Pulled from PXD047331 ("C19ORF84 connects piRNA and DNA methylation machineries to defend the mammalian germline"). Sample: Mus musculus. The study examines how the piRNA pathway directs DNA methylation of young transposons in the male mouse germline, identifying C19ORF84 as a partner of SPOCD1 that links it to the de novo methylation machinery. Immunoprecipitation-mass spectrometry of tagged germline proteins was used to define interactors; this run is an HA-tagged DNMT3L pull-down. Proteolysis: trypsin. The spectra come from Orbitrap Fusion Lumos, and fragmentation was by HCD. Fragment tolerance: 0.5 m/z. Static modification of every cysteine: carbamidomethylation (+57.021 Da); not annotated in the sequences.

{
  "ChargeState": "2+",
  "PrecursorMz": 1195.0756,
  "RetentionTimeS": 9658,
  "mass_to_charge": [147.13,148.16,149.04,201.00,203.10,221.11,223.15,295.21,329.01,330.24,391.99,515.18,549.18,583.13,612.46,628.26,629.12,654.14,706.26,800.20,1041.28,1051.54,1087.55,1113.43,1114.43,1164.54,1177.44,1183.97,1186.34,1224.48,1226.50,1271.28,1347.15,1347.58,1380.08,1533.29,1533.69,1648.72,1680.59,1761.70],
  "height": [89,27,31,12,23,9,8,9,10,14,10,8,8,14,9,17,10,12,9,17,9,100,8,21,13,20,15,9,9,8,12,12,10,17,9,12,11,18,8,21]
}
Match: TDIANILDWM[Oxidation]LNQDFTTAYK - 90%
Mods: oxidation on M10; Molecular formula: C107H161N25O35S; Monoisotopic mass: 2388.1308 Da; Intensity explained: 33%; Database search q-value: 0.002; Protein match: Replication factor C subunit 5 (Rfc5, Q9D0F6); Location: 244-263; Species: Mus musculus
Fragment matches:
y(1): 147.13
b(3): 330.24
b(5): 515.18
y(5): 583.13
b(6): 628.26
y(9): 1087.55
precursor-H2O^2: 1186.34
y(11): 1347.58
y(12): 1533.69
y(13): 1648.72
y(14): 1761.70